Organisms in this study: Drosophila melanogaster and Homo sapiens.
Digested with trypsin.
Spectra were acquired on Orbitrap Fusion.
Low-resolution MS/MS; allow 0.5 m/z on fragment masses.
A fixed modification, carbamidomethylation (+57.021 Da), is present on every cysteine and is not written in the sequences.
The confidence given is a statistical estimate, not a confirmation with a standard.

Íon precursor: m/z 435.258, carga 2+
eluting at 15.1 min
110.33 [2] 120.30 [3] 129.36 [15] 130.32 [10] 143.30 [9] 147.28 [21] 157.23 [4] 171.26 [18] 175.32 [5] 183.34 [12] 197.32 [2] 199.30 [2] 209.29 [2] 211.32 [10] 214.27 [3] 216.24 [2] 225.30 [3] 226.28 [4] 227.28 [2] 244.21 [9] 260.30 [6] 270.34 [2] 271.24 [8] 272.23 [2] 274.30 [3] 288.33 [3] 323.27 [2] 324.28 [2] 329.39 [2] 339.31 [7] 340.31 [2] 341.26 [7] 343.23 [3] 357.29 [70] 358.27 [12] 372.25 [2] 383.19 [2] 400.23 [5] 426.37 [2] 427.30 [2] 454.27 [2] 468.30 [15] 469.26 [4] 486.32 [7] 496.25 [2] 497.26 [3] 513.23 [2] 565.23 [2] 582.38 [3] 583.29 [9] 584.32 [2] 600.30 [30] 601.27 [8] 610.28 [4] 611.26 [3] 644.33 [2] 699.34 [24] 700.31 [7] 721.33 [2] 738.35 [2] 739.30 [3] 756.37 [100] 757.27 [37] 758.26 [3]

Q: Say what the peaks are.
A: 147.28 -> y1+ +K, 260.30 -> y2+ +I, 357.29 -> y3+ +P, 486.32 -> y4+ +E, 600.30 -> y5+ +N, 699.34 -> y6+ +V, 756.37 -> y7+ +G, 171.26 -> b2+ +LG, 270.34 -> b3+ +V, 610.28 -> b6+ +NEP, 339.31 -> y3-H2O+, 468.30 -> y4-H2O+, 583.29 -> y5-NH3+, 143.30 -> a2+, 358.27 -> y3+ isotope, 584.32 -> y5-NH3+ isotope, 601.27 -> y5+ isotope, 700.31 -> y6+ isotope, 757.27 -> y7+ isotope

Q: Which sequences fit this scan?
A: LGVNEPIK (secure)